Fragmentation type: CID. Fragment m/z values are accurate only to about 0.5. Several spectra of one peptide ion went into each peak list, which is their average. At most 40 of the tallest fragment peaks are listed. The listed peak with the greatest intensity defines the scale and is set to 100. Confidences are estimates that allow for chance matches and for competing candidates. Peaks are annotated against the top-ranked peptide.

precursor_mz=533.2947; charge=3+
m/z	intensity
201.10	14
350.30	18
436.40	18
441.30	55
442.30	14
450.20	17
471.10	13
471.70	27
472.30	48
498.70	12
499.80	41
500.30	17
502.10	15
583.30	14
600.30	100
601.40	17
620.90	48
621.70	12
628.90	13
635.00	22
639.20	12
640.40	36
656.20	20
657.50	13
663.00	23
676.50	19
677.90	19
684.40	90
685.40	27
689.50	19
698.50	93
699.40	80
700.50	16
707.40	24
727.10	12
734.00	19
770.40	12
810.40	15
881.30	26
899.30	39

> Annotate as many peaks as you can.
- 472.30: y4
- 600.30: y5 +Q
- 350.30: y6^2+ +V
- 770.40: y7 +A
- 436.40: y8^2+ +T
- 471.70: y9^2+ +A
- 707.40: y13^2+
- 656.20: b6
- 899.30: b9 +ATA
- 450.20: b9^2+
- 499.80: b10^2+ +V
- 620.90: b12^2+ +QN
- 677.90: b13^2+ +N
- 583.30: y5-NH3
- 663.00: y12-H2O^2+
- 734.00: y14-H2O^2+
- 810.40: b8-H2O
- 441.30: b9-H2O^2+
- 601.40: y5 isotope

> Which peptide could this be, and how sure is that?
{"LAAWTIATAVQNNPK": 0.99}

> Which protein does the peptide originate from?
Hsp70 nucleotide exchange factor fes1 (fes1, O43030), residues 104 to 118.